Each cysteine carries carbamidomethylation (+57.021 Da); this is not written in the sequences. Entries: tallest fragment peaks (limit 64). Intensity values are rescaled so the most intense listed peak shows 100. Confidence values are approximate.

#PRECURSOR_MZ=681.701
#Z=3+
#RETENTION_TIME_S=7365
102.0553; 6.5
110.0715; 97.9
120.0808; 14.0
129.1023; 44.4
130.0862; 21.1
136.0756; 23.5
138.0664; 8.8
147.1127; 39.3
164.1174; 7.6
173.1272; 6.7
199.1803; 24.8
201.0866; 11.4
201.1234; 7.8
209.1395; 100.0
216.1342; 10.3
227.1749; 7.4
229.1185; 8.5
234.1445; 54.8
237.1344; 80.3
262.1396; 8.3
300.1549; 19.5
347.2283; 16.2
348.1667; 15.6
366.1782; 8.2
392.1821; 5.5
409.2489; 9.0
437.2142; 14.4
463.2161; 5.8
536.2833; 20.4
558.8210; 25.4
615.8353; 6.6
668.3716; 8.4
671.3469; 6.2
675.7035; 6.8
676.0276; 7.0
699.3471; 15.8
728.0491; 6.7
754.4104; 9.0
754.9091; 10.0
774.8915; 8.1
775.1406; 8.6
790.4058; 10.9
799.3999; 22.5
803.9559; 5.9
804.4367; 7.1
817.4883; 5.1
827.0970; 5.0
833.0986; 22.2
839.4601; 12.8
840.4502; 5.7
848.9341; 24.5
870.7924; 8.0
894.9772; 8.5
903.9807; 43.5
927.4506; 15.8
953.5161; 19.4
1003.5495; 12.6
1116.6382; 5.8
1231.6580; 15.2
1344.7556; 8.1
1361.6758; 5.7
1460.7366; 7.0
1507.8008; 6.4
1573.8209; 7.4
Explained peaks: 102.06 is immonium E, 110.07 is immonium H, 129.10 is y1-H2O, 130.09 is y1-NH3, 136.08 is immonium Y, 147.11 is y1, 173.13 is int. LS-CO, 201.09 is int. EA, 201.12 is int. LS, 209.14 is a2, 216.13 is y2-H2O, 229.12 is int. VE, 234.14 is y2, 237.13 is b2, 300.15 is int. VEA, 347.23 is y3, 348.17 is b3-H2O, 366.18 is b3, 392.18 is int. YID, 409.25 is y7++, 437.21 is b4, 463.22 is int. EAVY, 536.28 is b5, 558.82 is y10++, 671.35 is a6, 675.70 is precursor-H2O+++, 676.03 is precursor-NH3+++, 699.35 is b6, 754.41 is y13++, 754.91 is y13++ isotope, 790.41 is b14-H2O++, 799.40 is b14++, 817.49 is y7, 839.46 is y15++, 848.93 is b15++, 894.98 is y16-H2O++, 903.98 is y16++, 927.45 is b8, 953.52 is y17++, 1003.55 is y9, 1116.64 is y10, 1231.66 is y11, 1344.76 is y12, 1507.80 is y13
Putative IDs:
1) HVEAVYIDIADRSQVLSK | 0.99
Modified residues: none; Monoisotopic mass: 2042.0797 Da; Explained intensity: 83%; Bond coverage: 14 of 17; Protein: Phosphatidylinositol transfer protein alpha isoform (PITPNA, Q00169); Location: 135-152; Precursor neutral mass: 2042.081 Da

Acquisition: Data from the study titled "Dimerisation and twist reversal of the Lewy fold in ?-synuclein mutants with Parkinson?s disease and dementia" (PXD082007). The sample was obtained from Homo sapiens. Sample conditions: material: brain; extract: sarkosyl-insoluble fraction; clinical group: Parkinson's disease; method: label-free LC-MS/MS, Q Exactive Plus. Peptides were produced with trypsin as the protease. The fragmentation method was HCD.